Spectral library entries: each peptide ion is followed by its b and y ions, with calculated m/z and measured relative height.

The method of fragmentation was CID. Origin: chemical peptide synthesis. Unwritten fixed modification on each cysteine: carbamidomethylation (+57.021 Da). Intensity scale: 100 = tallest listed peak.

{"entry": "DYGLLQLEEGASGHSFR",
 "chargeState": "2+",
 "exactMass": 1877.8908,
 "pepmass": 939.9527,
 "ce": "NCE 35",
 "data": [[279.098, 2, "b2"], [322.187, 4, "y2"], [336.119, 12, "b3"], [409.219, 11, "y3"], [449.203, 8, "b4"], [474.220, 2, "y9^2"], [546.278, 14, "y4"], [562.287, 14, "b5"], [595.283, 4, "y11^2"], [603.300, 16, "y5"], [659.313, 9, "y12^2"], [690.332, 39, "y6"], [690.346, 39, "b6"], [715.855, 14, "y13^2"], [735.847, 2, "b14^2"], [761.369, 10, "y7"], [772.397, 14, "y14^2"], [779.363, 3, "b15^2"], [800.908, 65, "y15^2"], [803.430, 17, "b7"], [818.390, 43, "y8"], [882.439, 33, "y16^2"], [932.472, 2, "b8"], [947.433, 18, "y9"], [1061.515, 11, "b9"], [1076.476, 100, "y10"], [1118.536, 3, "b10"], [1189.560, 59, "y11"], [1189.573, 59, "b11"], [1276.606, 7, "b12"], [1317.618, 37, "y12"], [1333.627, 2, "b13"], [1430.702, 15, "y13"], [1470.686, 11, "b14"], [1557.718, 4, "b15"], [1600.808, 13, "y15"], [1704.786, 12, "b16"]]}

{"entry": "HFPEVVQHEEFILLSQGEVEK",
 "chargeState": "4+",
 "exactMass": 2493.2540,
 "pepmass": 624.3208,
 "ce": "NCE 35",
 "data": [[188.116, 1, "y3^2"], [252.637, 1, "y4^2"], [256.119, 1, "b4^2"], [276.155, 4, "y2"], [285.135, 5, "b2"], [305.653, 1, "b5^2"], [325.500, 2, "b8^3"], [345.177, 3, "y6^2"], [355.187, 4, "b6^2"], [368.514, 1, "b9^3"], [375.224, 6, "y3"], [382.187, 1, "b3"], [388.693, 11, "y7^2"], [419.216, 1, "b7^2"], [445.235, 15, "y8^2"], [460.551, 5, "b11^3"], [498.245, 13, "b12^3"], [501.777, 10, "y9^2"], [504.266, 7, "y4"], [511.230, 29, "b4"], [535.940, 46, "b13^3"], [552.267, 3, "b9^2"], [553.286, 11, "y14^3"], [558.319, 22, "y10^2"], [561.288, 38, "y5"], [573.635, 59, "b14^3"], [595.972, 5, "y15^3"], [602.646, 55, "b15^3"], [610.298, 41, "b5"], [616.788, 10, "b10^2"], [628.995, 3, "y16^3"], [645.332, 6, "b16^3"], [662.018, 4, "y17^3"], [664.339, 14, "b17^3"], [689.346, 20, "y6"], [690.323, 28, "b11^2"], [696.374, 5, "y12^2"], [705.032, 5, "y18^3"], [707.353, 11, "b18^3"], [709.367, 8, "b6"], [737.383, 14, "y19^3"], [740.376, 23, "b19^3"], [746.865, 72, "b12^2"], [776.378, 43, "y7"], [783.390, 9, "b20^3"], [786.406, 9, "y20^3"], [803.407, 100, "b13^2"], [829.425, 8, "y14^2"], [837.425, 17, "b7"], [859.949, 43, "b14^2"], [889.463, 12, "y8"], [893.455, 4, "y15^2"], [903.465, 2, "b15^2"], [942.989, 1, "y16^2"], [967.494, 3, "b16^2"], [974.484, 1, "b8"], [992.523, 1, "y17^2"], [1002.547, 8, "y9"], [1060.526, 3, "b18^2"], [1103.527, 1, "b9"], [1105.571, 1, "y19^2"], [1115.631, 1, "y10"], [1605.806, 1, "b13"]]}

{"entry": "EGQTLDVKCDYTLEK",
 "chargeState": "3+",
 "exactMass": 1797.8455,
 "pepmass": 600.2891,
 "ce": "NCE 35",
 "data": [[187.071, 1, "b2"], [195.123, 1, "y3^2"], [276.155, 2, "y2"], [315.130, 3, "b3"], [327.179, 4, "y5^2"], [389.239, 3, "y3"], [416.178, 2, "b4"], [436.230, 4, "b8^2"], [490.287, 9, "y4"], [516.245, 5, "b9^2"], [528.755, 19, "y8^2"], [529.262, 18, "b5"], [573.758, 11, "b10^2"], [578.289, 47, "y9^2"], [635.803, 100, "y10^2"], [644.289, 5, "b6"], [653.350, 6, "y5"], [655.290, 2, "b11^2"], [692.345, 32, "y11^2"], [742.869, 32, "y12^2"], [743.357, 32, "b7"], [762.356, 3, "b13^2"], [768.377, 6, "y6"], [806.898, 5, "y13^2"], [826.877, 7, "b14^2"], [835.409, 4, "y14^2"], [871.452, 2, "b8"], [928.408, 4, "y7"], [1031.483, 1, "b9"], [1146.510, 1, "b10"], [1155.571, 1, "y9"], [1309.573, 1, "b11"], [1410.621, 1, "b12"]]}

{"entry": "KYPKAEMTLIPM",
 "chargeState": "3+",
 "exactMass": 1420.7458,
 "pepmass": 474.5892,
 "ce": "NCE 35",
 "data": [[150.058, 21, "y1"], [195.113, 15, "b3^2"], [247.111, 49, "y2"], [259.160, 4, "b4^2"], [292.166, 6, "b2"], [359.200, 16, "b6^2"], [360.195, 32, "y3"], [389.218, 26, "b3"], [424.720, 30, "b7^2"], [475.244, 1, "b8^2"], [517.275, 4, "y9^2"], [517.313, 4, "b4"], [531.786, 8, "b9^2"], [565.801, 11, "y10^2"], [574.327, 18, "y5"], [588.328, 96, "b10^2"], [588.350, 96, "b5"], [636.855, 100, "b11^2"], [705.367, 7, "y6"], [717.393, 2, "b6"], [834.410, 8, "y7"], [848.433, 5, "b7"], [949.481, 1, "b8"], [1062.565, 1, "b9"]]}

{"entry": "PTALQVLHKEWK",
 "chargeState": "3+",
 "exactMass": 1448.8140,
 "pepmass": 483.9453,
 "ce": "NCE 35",
 "data": [[147.113, 1, "y1"], [167.100, 1, "y2^2"], [199.108, 12, "b2"], [270.145, 5, "b3"], [295.668, 1, "y4^2"], [333.192, 43, "y2"], [383.229, 4, "b4"], [420.740, 4, "y6^2"], [430.753, 5, "b8^2"], [462.235, 6, "y3"], [470.274, 3, "y7^2"], [494.801, 4, "b9^2"], [511.287, 8, "b5"], [534.303, 6, "y8^2"], [559.322, 45, "b10^2"], [590.846, 18, "y9^2"], [610.356, 15, "b6"], [626.364, 71, "y10^2"], [652.362, 15, "b11^2"], [676.888, 100, "y11^2"], [723.440, 4, "b7"], [727.389, 14, "y5"], [840.473, 5, "y6"], [860.499, 2, "b8"], [939.541, 3, "y7"], [988.594, 1, "b9"], [1067.600, 1, "y8"], [1117.636, 1, "b10"], [1180.684, 1, "y9"]]}

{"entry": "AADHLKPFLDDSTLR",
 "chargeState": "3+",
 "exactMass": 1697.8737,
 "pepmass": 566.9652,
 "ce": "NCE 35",
 "data": [[175.119, 3, "y1"], [195.129, 1, "y3^2"], [198.087, 1, "b4^2"], [238.645, 1, "y4^2"], [254.629, 1, "b5^2"], [258.108, 3, "b3"], [288.203, 3, "y2"], [296.158, 1, "y5^2"], [367.203, 13, "b7^2"], [389.251, 9, "y3"], [395.167, 15, "b4"], [410.214, 3, "y7^2"], [440.737, 25, "b8^2"], [476.283, 48, "y4"], [483.748, 37, "y8^2"], [497.279, 46, "b9^2"], [508.251, 40, "b5"], [532.275, 36, "y9^2"], [554.793, 66, "b10^2"], [591.310, 58, "y5"], [596.322, 38, "y10^2"], [612.306, 36, "b11^2"], [636.346, 22, "b6"], [652.864, 26, "y11^2"], [655.822, 5, "b12^2"], [706.337, 100, "y6"], [706.346, 100, "b13^2"], [721.394, 29, "y12^2"], [733.399, 2, "b7"], [778.907, 30, "y13^2"], [814.426, 4, "y14^2"], [819.421, 39, "y7"], [880.468, 6, "b8"], [966.489, 10, "y8"], [993.552, 3, "b9"], [1063.542, 25, "y9"], [1108.579, 1, "b10"], [1191.637, 2, "y10"], [1223.605, 1, "b11"], [1304.721, 1, "y11"]]}

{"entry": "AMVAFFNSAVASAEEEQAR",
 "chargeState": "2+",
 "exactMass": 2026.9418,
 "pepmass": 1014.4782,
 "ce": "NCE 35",
 "data": [[302.153, 1, "b3"], [373.190, 4, "b4"], [374.215, 5, "y3"], [495.728, 4, "y9^2"], [503.257, 8, "y4"], [520.259, 8, "b5"], [545.262, 4, "y10^2"], [624.297, 8, "y12^2"], [632.300, 17, "y5"], [667.327, 12, "b6"], [681.318, 7, "y13^2"], [754.852, 8, "y14^2"], [761.342, 25, "y6"], [781.370, 10, "b7"], [828.387, 4, "y15^2"], [832.380, 44, "y7"], [863.905, 12, "y16^2"], [868.402, 31, "b8"], [913.439, 13, "y17^2"], [919.412, 66, "y8"], [939.439, 100, "b9"], [978.960, 12, "y18^2"], [990.449, 97, "y9"], [1038.508, 27, "b10"], [1089.517, 45, "y10"], [1109.545, 28, "b11"], [1160.554, 22, "y11"], [1196.577, 12, "b12"], [1247.586, 25, "y12"], [1267.614, 9, "b13"], [1361.629, 34, "y13"], [1396.657, 15, "b14"], [1508.698, 20, "y14"], [1525.699, 11, "b15"], [1654.742, 7, "b16"], [1655.766, 6, "y15"], [1726.803, 5, "y16"], [1782.800, 3, "b17"], [1853.837, 9, "b18"]]}

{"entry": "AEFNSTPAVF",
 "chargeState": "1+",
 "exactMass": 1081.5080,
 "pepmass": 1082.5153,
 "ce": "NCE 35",
 "data": [[336.192, 1, "y3"], [348.155, 1, "b3"], [433.245, 54, "y4"], [462.198, 5, "b4"], [534.292, 9, "y5"], [549.230, 1, "b5"], [621.324, 10, "y6"], [650.278, 24, "b6"], [735.367, 3, "y7"], [747.331, 1, "b7"], [818.368, 9, "b8"], [882.436, 31, "y8"], [917.436, 100, "b9"], [1011.478, 1, "y9"]]}

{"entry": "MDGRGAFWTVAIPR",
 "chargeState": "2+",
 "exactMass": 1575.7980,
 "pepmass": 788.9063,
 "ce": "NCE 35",
 "data": [[247.075, 1, "b2"], [272.172, 1, "y2"], [304.096, 1, "b3"], [368.166, 1, "b7^2"], [385.256, 1, "y3"], [456.293, 1, "y4"], [460.197, 1, "b4"], [461.205, 1, "b8^2"], [495.282, 1, "y8^2"], [511.729, 1, "b9^2"], [517.219, 1, "b5"], [555.361, 1, "y5"], [559.311, 1, "y10^2"], [561.263, 1, "b10^2"], [588.256, 1, "b6"], [637.362, 1, "y11^2"], [653.324, 1, "b12^2"], [656.409, 2, "y6"], [665.873, 100, "y12^2"], [701.850, 1, "b13^2"], [723.386, 1, "y13^2"], [735.324, 1, "b7"], [842.488, 2, "y7"], [921.404, 1, "b8"], [989.557, 2, "y8"], [1022.451, 1, "b9"], [1060.594, 2, "y9"], [1117.615, 4, "y10"], [1121.520, 1, "b10"], [1192.557, 1, "b11"], [1273.716, 1, "y11"], [1305.641, 2, "b12"], [1330.738, 1, "y12"], [1402.694, 1, "b13"], [1445.765, 1, "y13"]]}